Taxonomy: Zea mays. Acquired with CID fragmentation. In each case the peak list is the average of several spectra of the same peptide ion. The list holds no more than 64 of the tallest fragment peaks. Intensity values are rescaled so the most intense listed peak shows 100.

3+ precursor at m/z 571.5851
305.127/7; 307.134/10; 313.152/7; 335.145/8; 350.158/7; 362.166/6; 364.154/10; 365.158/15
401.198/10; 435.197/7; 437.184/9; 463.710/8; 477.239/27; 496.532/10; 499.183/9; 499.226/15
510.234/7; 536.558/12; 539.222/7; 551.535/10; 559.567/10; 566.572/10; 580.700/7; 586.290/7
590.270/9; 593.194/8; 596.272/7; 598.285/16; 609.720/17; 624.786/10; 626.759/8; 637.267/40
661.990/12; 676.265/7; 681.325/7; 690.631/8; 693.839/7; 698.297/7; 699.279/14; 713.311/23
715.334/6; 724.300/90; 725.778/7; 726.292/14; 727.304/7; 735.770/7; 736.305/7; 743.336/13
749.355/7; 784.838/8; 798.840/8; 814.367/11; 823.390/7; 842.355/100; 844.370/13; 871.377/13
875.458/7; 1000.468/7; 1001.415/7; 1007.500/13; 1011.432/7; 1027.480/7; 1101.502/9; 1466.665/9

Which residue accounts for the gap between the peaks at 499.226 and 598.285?
Gap of 99.059 observed, consistent with residue mass 99.068 for valine (V).

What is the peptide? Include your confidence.
DHVFVDEFSC(cam)IGC(cam)K (0.99)

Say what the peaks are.
307.13 y2+ | 364.15 y3+ | 477.24 y4+ | 637.27 y5+ | 724.30 y6+ | 871.38 y7+ | 499.23 b4+ | 598.29 b5+ | 713.31 b6+ | 842.36 b7+ | 609.72 b10-H2O++ | 814.37 a7+ | 362.17 FVD internal

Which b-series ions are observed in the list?
b4, b5, b6 and b7.

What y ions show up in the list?
y2, y3, y4, y5, y6 and y7.